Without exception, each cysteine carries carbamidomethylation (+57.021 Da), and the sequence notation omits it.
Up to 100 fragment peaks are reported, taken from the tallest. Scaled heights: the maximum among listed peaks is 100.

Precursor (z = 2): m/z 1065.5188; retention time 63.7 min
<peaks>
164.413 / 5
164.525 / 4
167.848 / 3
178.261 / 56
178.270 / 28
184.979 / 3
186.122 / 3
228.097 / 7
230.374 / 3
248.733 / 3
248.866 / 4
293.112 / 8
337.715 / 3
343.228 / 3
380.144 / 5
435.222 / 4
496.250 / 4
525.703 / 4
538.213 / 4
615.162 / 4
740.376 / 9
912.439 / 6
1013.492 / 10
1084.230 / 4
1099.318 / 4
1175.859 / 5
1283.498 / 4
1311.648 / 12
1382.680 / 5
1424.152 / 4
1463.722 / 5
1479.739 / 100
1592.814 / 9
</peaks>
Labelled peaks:
496.250 → y4+
912.439 → y8+
1013.492 → y9+
1311.648 → y12+
1382.680 → y13+
1479.739 → y14+
740.376 → y14++
1592.814 → y15+
293.112 → b2+
380.144 → b3+
538.213 → b5+
First choice: YESSALPAGQLTSLSEYASR 0.90
Chemical formula: C92H144N24O34
Intensity explained: 51%
Bonds covered: 9 of 19
Observed mass: 2129.023 Da

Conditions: Sample conditions: organism: Papio (baboon). For digestion, trypsin was used. Fragmentation: HCD; instrument: Orbitrap Fusion Lumos.